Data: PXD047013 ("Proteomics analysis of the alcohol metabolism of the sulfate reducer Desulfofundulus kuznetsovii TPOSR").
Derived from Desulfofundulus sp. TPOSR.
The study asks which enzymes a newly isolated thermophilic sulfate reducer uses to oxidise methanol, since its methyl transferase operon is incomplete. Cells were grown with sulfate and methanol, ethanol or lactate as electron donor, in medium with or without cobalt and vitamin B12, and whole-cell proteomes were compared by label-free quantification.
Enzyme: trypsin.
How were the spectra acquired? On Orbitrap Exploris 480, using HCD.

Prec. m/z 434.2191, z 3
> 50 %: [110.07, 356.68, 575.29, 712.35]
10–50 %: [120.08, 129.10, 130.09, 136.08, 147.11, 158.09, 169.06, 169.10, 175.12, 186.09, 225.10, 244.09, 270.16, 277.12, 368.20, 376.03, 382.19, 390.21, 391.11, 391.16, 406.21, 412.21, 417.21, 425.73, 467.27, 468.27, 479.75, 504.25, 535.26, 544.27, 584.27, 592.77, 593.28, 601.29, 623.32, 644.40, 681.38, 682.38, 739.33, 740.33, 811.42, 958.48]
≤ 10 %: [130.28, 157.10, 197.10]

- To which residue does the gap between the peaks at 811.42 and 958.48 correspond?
  Gap: 147.06 | Match: phenylalanine (F) | Residue mass: 147.07

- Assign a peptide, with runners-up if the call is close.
  VNEFVHANSQR (99%)

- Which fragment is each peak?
  110.07 H immonium, 120.08 F immonium, 158.09 y1-NH3, 175.12 y1, 186.09 int. AN, 244.09 int. NE, 277.12 int. EF, 356.68 y6^2+, 390.21 y3, 391.16 int. NEF, 406.21 y7^2+, 479.75 y8^2+, 504.25 y4, 535.26 y9-H2O^2+, 544.27 y9^2+, 575.29 y5, 592.77 y10-NH3^2+, 601.29 y10^2+, 712.35 y6, 811.42 y7, 958.48 y8

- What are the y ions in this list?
  y1, y3, y4, y5, y6, y7, y8, y9 and y10.